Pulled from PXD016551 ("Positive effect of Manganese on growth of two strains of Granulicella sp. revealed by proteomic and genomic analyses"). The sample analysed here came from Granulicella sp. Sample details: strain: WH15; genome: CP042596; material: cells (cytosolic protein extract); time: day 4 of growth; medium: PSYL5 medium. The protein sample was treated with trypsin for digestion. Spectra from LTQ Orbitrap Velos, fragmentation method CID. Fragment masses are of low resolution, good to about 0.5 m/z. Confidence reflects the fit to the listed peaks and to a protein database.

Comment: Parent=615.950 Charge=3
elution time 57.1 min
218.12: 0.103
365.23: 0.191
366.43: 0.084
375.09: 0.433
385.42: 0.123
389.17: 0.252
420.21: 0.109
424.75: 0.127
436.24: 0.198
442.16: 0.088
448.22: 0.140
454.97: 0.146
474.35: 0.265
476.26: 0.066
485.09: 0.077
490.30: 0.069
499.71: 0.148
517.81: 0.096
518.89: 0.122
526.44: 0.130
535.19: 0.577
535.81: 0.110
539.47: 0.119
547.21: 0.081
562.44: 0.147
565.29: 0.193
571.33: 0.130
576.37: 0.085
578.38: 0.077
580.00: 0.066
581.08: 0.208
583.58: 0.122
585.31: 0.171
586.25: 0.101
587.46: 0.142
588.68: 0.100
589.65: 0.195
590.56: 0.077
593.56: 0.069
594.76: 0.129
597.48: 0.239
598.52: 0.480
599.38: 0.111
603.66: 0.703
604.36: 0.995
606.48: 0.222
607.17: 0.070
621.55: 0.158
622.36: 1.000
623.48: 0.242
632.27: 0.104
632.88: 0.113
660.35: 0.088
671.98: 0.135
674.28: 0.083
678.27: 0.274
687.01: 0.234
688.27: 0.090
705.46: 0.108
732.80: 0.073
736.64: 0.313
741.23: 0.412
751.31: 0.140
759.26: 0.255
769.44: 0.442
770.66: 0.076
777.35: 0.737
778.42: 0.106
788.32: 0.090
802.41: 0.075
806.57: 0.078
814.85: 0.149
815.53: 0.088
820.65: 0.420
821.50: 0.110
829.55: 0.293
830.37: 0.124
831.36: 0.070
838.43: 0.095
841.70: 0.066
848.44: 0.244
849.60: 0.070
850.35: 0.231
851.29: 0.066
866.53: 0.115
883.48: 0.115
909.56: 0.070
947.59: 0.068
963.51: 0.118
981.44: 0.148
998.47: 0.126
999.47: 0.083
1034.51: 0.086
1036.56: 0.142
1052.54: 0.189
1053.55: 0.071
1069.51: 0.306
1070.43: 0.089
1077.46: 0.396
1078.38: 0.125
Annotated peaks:
218.12  y2
365.23  y3
436.24  y4
565.29  y5
622.36  y6
769.44  y7
883.48  y8
998.47  y9
499.71  y9²⁺
1069.51  y10
535.19  y10²⁺
687.01  y13²⁺
736.64  y14²⁺
829.55  y16²⁺
375.09  b4
678.27  b7
777.35  b8
848.44  b9
424.75  b9²⁺
963.51  b10
1077.46  b11
539.47  b11²⁺
741.23  b15²⁺
814.85  b16²⁺
850.35  b17²⁺
623.48  y6+i
778.42  b8+i
849.60  b9+i
999.47  y9+i
1070.43  y10+i
1078.38  b11+i
ID: STGEVM(ox)GVADNFGEAFAK
Estimated confidence: confident, 99%
Modifications: oxidation on M6
Share of listed intensity explained: 45%
Cleavages seen: 14 of 17
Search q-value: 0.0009
From protein: Carbamoyl phosphate synthase large chain (carB, A0A4Q0T181)
Position in protein: 925-942
Neutral mass: 1844.828 Da
Residues whose order the peaks leave open: S1-T2, G3-E4, M6-G7